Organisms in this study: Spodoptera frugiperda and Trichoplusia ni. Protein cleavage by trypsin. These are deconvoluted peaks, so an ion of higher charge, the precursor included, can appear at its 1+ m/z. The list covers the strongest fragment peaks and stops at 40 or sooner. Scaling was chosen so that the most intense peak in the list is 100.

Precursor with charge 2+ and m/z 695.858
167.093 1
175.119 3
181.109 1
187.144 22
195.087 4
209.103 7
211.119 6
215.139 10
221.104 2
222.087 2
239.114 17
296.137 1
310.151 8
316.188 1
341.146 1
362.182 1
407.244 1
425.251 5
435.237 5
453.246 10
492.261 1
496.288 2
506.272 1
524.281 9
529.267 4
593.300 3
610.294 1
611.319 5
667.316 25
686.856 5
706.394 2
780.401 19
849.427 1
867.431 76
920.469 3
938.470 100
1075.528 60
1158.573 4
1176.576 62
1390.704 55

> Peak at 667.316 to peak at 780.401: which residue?
That is a gap of 113.085, so it matches leucine or isoleucine (L/I) (residue mass 113.084).

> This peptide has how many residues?
13 residues long.

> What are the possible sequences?
TITHASIGNAYSR 99%

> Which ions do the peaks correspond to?
y1 (175.119) | HA-CO internal (181.109) | a2 (187.144) | HA internal (209.103) | TH-CO internal (211.119) | b2 (215.139) | TH-H2O internal (221.104) | TH internal (239.114) | HAS internal (296.137) | THA internal (310.151) | b3 (316.188) | a4 (425.251) | b4-H2O (435.237) | b4 (453.246) | a5 (496.288) | b5-H2O (506.272) | b5 (524.281) | y10-H2O²⁺ (529.267) | b6-H2O (593.300) | y5 (610.294) | b6 (611.319) | y6 (667.316) | p-H2O²⁺ (686.856) | b7-H2O (706.394) | y7 (780.401) | y8-H2O (849.427) | y8 (867.431) | y9 (938.470) | y10 (1075.528) | y11-H2O (1158.573) | y11 (1176.576) | p (1390.704)

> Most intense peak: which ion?
For m/z 938.470, the assignment is y9: the last 9 residues (ASIGNAYSR), charge 1+.

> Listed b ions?
b2, b3, b4, b5 and b6.

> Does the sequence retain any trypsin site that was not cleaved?
None.